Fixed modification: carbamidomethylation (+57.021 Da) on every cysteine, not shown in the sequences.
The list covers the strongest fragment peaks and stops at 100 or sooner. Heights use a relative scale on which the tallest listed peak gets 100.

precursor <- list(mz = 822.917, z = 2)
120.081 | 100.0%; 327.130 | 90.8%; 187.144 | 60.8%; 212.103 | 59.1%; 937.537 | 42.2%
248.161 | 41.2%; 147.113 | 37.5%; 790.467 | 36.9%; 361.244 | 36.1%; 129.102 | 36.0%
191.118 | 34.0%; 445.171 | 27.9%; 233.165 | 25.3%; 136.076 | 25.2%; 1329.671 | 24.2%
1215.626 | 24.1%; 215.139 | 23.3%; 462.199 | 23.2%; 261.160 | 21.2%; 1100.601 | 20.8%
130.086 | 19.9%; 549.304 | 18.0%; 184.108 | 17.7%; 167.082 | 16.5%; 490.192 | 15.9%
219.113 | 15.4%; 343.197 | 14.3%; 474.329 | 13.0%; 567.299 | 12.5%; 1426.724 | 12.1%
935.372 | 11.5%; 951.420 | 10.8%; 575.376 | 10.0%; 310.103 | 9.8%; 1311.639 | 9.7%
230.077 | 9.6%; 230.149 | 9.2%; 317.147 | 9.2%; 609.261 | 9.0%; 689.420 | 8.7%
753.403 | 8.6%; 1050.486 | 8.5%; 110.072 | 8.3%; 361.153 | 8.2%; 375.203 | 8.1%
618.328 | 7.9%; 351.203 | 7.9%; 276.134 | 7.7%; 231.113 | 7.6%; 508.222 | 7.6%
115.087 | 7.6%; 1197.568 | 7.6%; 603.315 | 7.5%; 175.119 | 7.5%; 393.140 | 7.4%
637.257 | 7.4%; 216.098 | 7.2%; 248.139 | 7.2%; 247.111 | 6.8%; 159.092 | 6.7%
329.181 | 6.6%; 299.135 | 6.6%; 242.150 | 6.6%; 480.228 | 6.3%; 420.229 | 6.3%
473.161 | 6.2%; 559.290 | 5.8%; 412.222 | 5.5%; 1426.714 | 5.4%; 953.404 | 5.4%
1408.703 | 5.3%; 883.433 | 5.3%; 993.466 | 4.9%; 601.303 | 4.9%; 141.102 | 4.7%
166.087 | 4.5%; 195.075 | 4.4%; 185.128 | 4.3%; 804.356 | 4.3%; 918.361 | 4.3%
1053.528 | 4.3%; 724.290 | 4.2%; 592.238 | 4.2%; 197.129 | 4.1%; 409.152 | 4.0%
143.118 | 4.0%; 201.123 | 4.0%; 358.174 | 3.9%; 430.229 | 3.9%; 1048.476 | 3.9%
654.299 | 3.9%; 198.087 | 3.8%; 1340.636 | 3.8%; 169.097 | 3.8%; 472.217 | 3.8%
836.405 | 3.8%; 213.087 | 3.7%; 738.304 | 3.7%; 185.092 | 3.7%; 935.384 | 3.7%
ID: FAPNDYFTNTILTK 99%
Formula: C77H113N17O23
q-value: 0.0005
Peptide ends: one end was not made by the enzyme
Order not fixed by the main ion series: F1-A2
What each peak is: 120.081 -> F immonium; 129.102 -> y1-H2O; 130.086 -> y1-NH3; 136.076 -> Y immonium; 147.113 -> y1; 191.118 -> a2; 219.113 -> b2; 230.149 -> y2-H2O; 248.161 -> y2; 299.135 -> int. TNT-H2O; 317.147 -> int. TNT; 327.130 -> int. PND; 329.181 -> int. NTI; 361.244 -> y3; 393.140 -> int. NDY; 430.229 -> int. TNTI; 474.329 -> y4; 490.192 -> int. PNDY; 575.376 -> y5; 637.257 -> int. PNDYF; 689.420 -> y6; 790.467 -> y7; 937.537 -> y8; 1100.601 -> y9; 1215.626 -> y10; 1329.671 -> y11; 1408.703 -> y12-H2O; 1426.724 -> y12

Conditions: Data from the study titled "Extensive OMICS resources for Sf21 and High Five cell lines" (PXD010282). Organisms in this study: Spodoptera frugiperda and Trichoplusia ni. The sample: strain: Sf21; material: cells; extract: tryptic peptides, high pH reversed-phase prefractionated; method: MaxQuant Andromeda peak list, HCD FTMS. The peptides come from proteins digested with trypsin. Note that fragments of known charge are reported as if singly charged.